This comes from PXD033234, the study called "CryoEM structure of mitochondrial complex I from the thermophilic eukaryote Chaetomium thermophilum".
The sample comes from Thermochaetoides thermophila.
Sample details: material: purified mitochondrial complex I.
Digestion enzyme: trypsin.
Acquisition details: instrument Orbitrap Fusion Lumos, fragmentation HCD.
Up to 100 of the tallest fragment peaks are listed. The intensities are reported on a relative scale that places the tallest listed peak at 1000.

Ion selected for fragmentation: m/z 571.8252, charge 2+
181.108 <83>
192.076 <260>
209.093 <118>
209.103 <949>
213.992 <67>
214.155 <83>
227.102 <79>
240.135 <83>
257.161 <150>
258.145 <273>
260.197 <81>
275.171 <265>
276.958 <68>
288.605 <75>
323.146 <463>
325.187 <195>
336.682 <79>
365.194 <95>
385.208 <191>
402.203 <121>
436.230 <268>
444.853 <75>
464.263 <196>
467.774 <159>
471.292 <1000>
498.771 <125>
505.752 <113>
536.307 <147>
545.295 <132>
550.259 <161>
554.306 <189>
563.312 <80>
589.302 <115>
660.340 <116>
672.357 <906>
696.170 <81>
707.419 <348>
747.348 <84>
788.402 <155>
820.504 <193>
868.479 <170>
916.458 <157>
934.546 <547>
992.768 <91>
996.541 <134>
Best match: AHNIHVPVQK, probability 0.99
Modified residues: none; Calculated mass: 1141.6356 Da; Mass error: +0.2 ppm; Backbone bonds with an ion: 8 of 9; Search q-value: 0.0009; From protein: NADH dehydrogenase [ubiquinone] iron-sulfur protein 4, mitochondrial (CTHT_0039340, G0S3Y7); Residues: 35-44; Species: Chaetomium thermophilum; Measured neutral mass: 1141.636 Da
Identified fragments:
275.171  y2+
471.292  y4+
707.419  y6+
820.504  y7+
934.546  y8+
467.774  y8++
536.307  y9++
209.103  b2+
323.146  b3+
436.230  b4+
672.357  b6+
336.682  b6++
385.208  b7++
868.479  b8+
996.541  b9+
498.771  b9++
257.161  y2-H2O+
258.145  y2-NH3+
181.108  a2+
563.312  precursor-NH3++
325.187  int PVQ
365.194  int HNI
464.263  int NIHV